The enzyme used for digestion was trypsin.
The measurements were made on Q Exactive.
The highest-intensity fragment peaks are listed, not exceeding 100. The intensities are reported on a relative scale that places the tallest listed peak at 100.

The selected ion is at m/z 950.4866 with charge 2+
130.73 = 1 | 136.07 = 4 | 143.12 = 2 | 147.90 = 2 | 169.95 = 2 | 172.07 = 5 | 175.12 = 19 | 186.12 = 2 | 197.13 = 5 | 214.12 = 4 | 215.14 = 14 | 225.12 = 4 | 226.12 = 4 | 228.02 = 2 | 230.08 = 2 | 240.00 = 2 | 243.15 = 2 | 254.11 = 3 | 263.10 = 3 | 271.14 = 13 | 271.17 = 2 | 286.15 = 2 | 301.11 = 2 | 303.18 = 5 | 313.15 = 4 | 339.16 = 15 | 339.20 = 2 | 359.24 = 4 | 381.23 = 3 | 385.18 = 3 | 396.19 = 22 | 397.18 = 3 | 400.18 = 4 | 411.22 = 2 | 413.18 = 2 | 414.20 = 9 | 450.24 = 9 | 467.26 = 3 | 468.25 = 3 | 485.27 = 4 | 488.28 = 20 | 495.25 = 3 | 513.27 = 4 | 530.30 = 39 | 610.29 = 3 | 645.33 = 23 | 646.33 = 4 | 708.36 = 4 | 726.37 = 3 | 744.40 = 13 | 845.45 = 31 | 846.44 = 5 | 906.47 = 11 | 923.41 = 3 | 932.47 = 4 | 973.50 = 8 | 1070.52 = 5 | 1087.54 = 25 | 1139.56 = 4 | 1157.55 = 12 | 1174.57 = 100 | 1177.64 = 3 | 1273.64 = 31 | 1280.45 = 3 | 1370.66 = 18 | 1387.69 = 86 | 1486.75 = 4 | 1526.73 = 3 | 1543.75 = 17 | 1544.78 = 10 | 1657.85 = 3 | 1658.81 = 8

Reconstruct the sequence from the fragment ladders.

Precursor m/z 950.4866, charge 2+, neutral mass 1898.959 Da.

Reading from the C-terminal end, the y series starts at water plus a proton (19.018):
y1 175.12: +156.10 = R
y2 303.18: +128.06 = Q
y4 530.30: +227.12 = tentatively A + R, or L/I + N, or Q + V, order unknown
y5 645.33: +115.03 = D
y6 744.40: +99.07 = V
y7 845.45: +101.05 = T
y8 973.50: +128.05 = Q
y9 1087.54: +114.04 = N
y10 1174.57: +87.03 = S
y11 1273.64: +99.07 = V
y12 1387.69: +114.05 = N
y13 1486.75: +99.06 = V
y14 1543.75: +57.00 = G
From: last y ion; to: whole peptide (MH+); difference: 356.22 = a gap, not read here

b series, read from the N-terminus, starting from a proton (1.007):
b(n) 414.20: +413.19 = a gap, not read here
b(n) 513.27: +99.07 = V
b(n) 726.37: +213.10 = tentatively N + V, order unknown
b(n) 1370.66: +644.29 = a gap, not read here

These steps get as far as [356.22 Da]GVNVSNQTVD[227.12 Da]QR, leaving the gaps open.

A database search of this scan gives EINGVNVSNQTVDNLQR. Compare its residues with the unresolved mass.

EIN accounts for the 356.22 gap (calc. 356.170).
NL accounts for the 227.12 gap (calc. 227.127).
The peptide's calculated mass is 1898.945 Da.

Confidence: strong
What each peak is: y10 1174.57, y12 1387.69, y4 530.30, y7 845.45, y11 1273.64, y9 1087.54, y5 645.33, b4-H2O 396.19, y1 175.12, b13 1370.66, y14 1543.75, b3-H2O 339.16, a2 215.14, y6 744.40, internal-NGV 271.14, y10-NH3 1157.55, b4 414.20, y8 973.50, internal-NG 172.07, y9-NH3 1070.52, y2 303.18, b5 513.27, b2-H2O 225.12, b7-H2O 708.36, y13 1486.75, internal-VN 214.12, a5 485.27, b7 726.37, y14-NH3 1526.73, y15 1657.85, b5-H2O 495.25, internal-NGVN 385.18, b6-NH3 610.29, internal-VN-CO 186.12, internal-DN 230.08, y2-NH3 286.15